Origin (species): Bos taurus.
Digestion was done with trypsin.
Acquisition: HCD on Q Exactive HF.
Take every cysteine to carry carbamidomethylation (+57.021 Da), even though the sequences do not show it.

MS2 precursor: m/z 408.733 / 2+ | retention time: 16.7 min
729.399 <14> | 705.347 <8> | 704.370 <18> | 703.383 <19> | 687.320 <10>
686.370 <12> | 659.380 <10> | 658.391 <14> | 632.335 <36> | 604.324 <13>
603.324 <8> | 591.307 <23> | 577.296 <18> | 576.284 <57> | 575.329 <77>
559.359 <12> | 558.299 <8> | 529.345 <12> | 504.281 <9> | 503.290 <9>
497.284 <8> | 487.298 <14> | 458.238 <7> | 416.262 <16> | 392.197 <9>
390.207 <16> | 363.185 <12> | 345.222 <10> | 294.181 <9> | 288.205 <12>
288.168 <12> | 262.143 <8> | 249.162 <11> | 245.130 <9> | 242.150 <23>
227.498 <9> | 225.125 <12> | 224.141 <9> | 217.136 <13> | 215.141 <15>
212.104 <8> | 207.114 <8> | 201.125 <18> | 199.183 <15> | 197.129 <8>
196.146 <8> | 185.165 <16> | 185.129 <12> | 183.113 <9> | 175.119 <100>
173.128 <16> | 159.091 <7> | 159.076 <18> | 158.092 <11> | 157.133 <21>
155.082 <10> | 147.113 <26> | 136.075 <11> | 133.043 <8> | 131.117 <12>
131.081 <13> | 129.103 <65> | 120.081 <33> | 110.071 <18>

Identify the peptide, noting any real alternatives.
- SAEIAGIR [99%]

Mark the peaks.
- y1, 175.119
- y2, 288.205
- y3, 345.222
- y4, 416.262
- y5, 529.345
- y6, 658.391
- b2, 159.076
- y1-NH3, 158.092
- a2, 131.081

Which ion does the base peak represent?
Ion: y1. m/z: 175.119. Corresponds to the last residue (R), charge 1+.

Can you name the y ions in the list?
y1, y2, y3, y4, y5 and y6.